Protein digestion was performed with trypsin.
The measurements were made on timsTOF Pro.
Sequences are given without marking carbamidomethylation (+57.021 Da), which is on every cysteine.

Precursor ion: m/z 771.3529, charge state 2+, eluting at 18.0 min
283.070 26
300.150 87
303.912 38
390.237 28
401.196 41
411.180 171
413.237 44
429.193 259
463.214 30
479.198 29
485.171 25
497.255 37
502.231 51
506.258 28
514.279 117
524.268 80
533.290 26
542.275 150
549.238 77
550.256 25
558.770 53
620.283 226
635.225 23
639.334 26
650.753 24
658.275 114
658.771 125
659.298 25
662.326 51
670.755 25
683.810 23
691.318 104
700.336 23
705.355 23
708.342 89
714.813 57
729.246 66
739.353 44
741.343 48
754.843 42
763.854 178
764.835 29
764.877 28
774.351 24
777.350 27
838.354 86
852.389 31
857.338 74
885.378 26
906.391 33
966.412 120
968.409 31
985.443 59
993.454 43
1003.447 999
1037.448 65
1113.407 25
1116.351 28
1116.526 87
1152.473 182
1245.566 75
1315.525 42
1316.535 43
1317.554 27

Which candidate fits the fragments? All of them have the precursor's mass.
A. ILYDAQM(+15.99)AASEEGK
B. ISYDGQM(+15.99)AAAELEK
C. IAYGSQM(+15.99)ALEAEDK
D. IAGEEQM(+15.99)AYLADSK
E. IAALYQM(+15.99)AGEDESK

Final answer: A, ILYDAQM(+15.99)AASEEGK.

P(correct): 0.99
What each peak is:
390.237	b3
463.214	internal-LYDA
620.283	y6
658.275	y12 2+
658.771	y12 2+ iso1
691.318	y7
714.813	y13 2+
739.353	parent-CH4SO 2+
774.351	y8-CH4SO
838.354	y8
966.412	y9
993.454	b9
1037.448	y10
1152.473	y11
1315.525	y12
1316.535	y12 iso1